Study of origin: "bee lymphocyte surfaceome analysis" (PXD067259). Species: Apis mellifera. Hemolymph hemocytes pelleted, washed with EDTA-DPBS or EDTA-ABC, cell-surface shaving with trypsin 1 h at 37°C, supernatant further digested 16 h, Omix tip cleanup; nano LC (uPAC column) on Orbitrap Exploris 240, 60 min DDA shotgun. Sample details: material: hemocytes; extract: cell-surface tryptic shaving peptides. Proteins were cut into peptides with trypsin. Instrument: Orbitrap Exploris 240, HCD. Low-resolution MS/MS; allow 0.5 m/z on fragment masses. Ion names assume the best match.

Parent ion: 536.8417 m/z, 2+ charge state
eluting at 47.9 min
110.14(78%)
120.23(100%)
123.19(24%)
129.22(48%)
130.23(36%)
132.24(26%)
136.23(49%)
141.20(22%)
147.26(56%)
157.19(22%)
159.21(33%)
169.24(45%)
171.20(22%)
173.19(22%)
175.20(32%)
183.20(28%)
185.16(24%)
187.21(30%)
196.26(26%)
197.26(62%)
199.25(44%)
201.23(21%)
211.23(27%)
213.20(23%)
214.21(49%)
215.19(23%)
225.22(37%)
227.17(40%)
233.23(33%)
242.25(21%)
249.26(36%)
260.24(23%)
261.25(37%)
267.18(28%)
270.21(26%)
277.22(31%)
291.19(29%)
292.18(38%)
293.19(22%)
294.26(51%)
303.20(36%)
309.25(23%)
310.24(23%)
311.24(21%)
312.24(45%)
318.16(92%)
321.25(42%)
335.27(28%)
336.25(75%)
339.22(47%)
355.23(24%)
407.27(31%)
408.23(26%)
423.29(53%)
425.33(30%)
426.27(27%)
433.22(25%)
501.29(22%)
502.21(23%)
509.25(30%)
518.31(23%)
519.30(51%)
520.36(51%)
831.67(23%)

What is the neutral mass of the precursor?
The neutral mass is 1071.669 Da, from (m/z − 1.00728) × 2.

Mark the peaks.
147.26 is y1, 294.26 is y2, 407.27 is y3, 520.36 is y4, 831.67 is y7, 242.25 is b2, 339.22 is b3, 129.22 is y1-18, 321.25 is b3-18, 214.21 is a2, 120.23 is immonium F

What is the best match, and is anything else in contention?
QLPTLILFK (confidence 99%)

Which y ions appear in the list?
y1, y2, y3, y4 and y7.

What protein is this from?
Thioredoxin-related transmembrane protein 2 homolog (LOC411391, A0A7M7R731), residues 204 to 212.